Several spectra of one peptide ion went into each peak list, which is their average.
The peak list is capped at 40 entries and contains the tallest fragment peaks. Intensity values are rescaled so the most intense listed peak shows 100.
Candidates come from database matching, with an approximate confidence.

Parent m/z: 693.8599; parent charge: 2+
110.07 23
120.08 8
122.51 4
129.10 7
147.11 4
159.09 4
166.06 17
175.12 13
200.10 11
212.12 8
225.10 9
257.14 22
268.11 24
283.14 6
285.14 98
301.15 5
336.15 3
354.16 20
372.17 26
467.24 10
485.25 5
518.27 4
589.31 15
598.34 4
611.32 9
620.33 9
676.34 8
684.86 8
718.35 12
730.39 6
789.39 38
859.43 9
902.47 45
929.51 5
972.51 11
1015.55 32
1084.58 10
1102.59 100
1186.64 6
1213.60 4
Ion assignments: 110.07 is immonium H, 120.08 is immonium F, 175.12 is y1, 225.10 is HS internal, 257.14 is a2, 283.14 is ATQ-H2O internal, 285.14 is b2, 301.15 is ATQ internal, 354.16 is b3-H2O, 372.17 is b3, 467.24 is b4-H2O, 485.25 is b4, 518.27 is y4, 589.31 is y5, 598.34 is b5, 611.32 is y11-H2O 2+, 620.33 is y11 2+, 684.86 is parent-H2O 2+, 718.35 is y6, 789.39 is y7, 902.47 is y8, 1015.55 is y9, 1084.58 is y10-H2O, 1102.59 is y10
Possible identities:
#1 FHSIIAEATQNR (0.99)
Modifications: none | Chemical formula: C60H95N19O19 | Monoisotopic mass: 1385.7052 Da | Bond coverage: 9 of 11 | Order not fixed by the main ion series: T9-N11

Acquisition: The specimen is from Escherichia coli. Precursor fragmentation: HCD.